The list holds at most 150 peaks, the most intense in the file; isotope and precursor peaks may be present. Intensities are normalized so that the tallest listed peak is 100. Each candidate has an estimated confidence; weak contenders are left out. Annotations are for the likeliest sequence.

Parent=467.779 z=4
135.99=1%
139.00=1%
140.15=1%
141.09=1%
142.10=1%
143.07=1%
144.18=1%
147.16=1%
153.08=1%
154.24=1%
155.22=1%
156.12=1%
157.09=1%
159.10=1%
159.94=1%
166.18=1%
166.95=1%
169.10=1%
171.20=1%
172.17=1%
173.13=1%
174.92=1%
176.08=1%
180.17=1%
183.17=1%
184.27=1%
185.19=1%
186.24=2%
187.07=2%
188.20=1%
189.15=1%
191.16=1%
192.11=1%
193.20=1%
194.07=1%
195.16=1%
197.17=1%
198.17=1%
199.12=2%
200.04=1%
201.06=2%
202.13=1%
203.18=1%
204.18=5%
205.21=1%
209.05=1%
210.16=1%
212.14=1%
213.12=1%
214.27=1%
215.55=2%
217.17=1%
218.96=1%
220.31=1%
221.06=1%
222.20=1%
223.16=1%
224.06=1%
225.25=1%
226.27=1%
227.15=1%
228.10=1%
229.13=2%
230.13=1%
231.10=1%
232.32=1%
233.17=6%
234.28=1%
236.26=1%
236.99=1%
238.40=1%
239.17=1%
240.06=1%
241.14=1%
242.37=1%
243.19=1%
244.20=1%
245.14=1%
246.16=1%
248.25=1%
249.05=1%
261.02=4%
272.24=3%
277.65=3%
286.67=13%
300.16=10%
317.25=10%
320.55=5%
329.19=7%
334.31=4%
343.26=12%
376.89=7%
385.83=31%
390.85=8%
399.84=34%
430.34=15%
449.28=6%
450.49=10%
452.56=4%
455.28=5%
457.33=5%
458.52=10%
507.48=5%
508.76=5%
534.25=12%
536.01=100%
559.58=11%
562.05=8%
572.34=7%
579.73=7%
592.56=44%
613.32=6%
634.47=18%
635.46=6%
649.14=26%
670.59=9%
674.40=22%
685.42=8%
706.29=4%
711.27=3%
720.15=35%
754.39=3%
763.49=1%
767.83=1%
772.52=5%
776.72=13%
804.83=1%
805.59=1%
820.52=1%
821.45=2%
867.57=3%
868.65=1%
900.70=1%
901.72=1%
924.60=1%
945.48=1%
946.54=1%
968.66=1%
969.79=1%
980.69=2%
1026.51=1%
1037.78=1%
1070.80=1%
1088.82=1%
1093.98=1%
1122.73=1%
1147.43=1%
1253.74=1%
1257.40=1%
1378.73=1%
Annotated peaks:
204.18  y2 +GK
317.25  y3 +I
430.34  y4 +I
772.52  y7 +ENV
507.48  y9++ +LK
536.01  y10++ +G
592.56  y11++ +L
649.14  y12++ +L
457.33  b4
229.13  b4++
572.34  b5 +D
286.67  b5++
685.42  b6 +L
343.26  b6++
399.84  b7++ +L
613.32  b11++
670.59  b12++ +N
720.15  b13++ +V
776.72  b14++ +I
300.16  y3-NH3
754.39  y7-H2O
390.85  b7-H2O++
Peptide candidates:
#1 GKRDDLLGLKENVIIGK (99%)
Mods: none
Elemental formula: C82H146N24O25
Theoretical neutral mass: 1867.0891 Da
Intensity explained: 60%
Cleavages seen: 11 of 16
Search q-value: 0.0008
From protein: DNA-directed RNA polymerase subunit beta' (rpoC, P60284)
Position in protein: 1157-1173
Taxon: Staphylococcus aureus
Residues whose order the peaks leave open: G1-D4, L9-K10, G16-K17

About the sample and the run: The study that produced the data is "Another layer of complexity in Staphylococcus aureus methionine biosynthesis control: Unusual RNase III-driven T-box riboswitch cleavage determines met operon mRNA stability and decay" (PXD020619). Sample: Staphylococcus aureus subsp. aureus str. Newman. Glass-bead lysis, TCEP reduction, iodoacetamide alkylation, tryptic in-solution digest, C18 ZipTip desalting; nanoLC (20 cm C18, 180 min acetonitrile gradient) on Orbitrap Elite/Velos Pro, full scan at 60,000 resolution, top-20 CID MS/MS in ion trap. Recorded for this sample: strain: Newman; material: cells; medium: chemically defined medium without methionine; treatment: methionine addition after methionine deprivation; dose: 10 mM methionine. Enzymatic digestion was performed using trypsin. MS2 resolution: low (0.5 m/z tolerance).